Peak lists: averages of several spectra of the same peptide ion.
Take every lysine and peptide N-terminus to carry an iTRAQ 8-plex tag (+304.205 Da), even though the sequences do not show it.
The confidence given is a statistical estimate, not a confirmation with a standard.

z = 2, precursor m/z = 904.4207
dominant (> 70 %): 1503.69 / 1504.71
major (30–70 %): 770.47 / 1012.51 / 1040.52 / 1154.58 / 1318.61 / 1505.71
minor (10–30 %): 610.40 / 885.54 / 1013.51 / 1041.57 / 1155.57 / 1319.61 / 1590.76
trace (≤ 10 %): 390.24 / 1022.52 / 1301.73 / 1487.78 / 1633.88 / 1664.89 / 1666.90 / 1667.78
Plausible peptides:
#1 WYDNEWGYSQR [firm, 99%]
PTMs: only the fixed ones | Monoisotopic mass: 1806.8269 Da | Matched intensity: 23% | Stretches of unproven order: W1-Y2, D3-E5, G7-Y8, S9-Q10
Fragment assignments: 390.24 y(3), 610.40 y(5), 1012.51 b(5), 1013.51 b(5) 13C, 1022.52 y(8)-NH3, 1154.58 y(9), 1155.57 y(9) 13C, 1487.78 b(9)-H2O, 1633.88 b(10)

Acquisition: The biological source of the sample is Arabidopsis thaliana. The peptide ions were fragmented by CID. Expect fragment mass errors of up to 0.5 m/z.